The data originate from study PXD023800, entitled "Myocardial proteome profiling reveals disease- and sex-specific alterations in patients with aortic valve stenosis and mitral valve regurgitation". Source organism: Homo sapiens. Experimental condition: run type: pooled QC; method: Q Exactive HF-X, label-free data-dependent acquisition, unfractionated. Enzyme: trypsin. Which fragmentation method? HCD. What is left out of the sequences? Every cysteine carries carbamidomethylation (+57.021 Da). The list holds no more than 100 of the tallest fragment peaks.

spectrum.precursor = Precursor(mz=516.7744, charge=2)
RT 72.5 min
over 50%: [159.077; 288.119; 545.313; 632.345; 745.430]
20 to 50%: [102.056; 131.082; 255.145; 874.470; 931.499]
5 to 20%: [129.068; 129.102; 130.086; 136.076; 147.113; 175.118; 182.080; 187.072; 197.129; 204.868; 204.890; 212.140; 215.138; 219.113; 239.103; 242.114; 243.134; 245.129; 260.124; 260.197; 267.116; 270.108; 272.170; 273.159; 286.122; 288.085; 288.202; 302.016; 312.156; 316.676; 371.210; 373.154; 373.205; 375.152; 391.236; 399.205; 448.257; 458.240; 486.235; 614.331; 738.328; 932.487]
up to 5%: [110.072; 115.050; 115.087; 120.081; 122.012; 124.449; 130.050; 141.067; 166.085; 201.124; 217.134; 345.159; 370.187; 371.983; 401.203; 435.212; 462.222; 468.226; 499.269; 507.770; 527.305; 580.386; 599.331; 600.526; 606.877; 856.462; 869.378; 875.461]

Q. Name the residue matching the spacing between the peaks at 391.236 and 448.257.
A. Gap: 57.021 | Match: glycine (G) | Residue mass: 57.021

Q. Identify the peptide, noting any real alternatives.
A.
1) TGEISPGMIK - 0.99

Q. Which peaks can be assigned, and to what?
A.
m/z 102.056: imm E
m/z 129.102: y1-18
m/z 130.086: y1-17
m/z 131.082: a2
m/z 141.067: b2-18
m/z 147.113: y1
m/z 159.077: b2
m/z 187.072: internal GE
m/z 201.124: internal IS
m/z 215.138: internal EI-28
m/z 242.114: internal SPG
m/z 243.134: internal EI
m/z 260.124: a3
m/z 260.197: y2
m/z 270.108: b3-18
m/z 273.159: y5^2
m/z 286.122: internal PGM
m/z 288.119: b3
m/z 316.676: y6^2
m/z 373.154: internal SPGM
m/z 373.205: a4
m/z 391.236: y3
m/z 399.205: internal PGMI
m/z 401.203: b4
m/z 448.257: y4
m/z 507.770: precursor-18^2
m/z 545.313: y5
m/z 614.331: y6-18
m/z 632.345: y6
m/z 745.430: y7
m/z 856.462: y8-18
m/z 874.470: y8
m/z 931.499: y9

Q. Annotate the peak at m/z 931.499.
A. Peak m/z 931.499 -> y9: the last 9 residues (GEISPGMIK), charge 1+.

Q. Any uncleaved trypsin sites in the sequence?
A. No, none.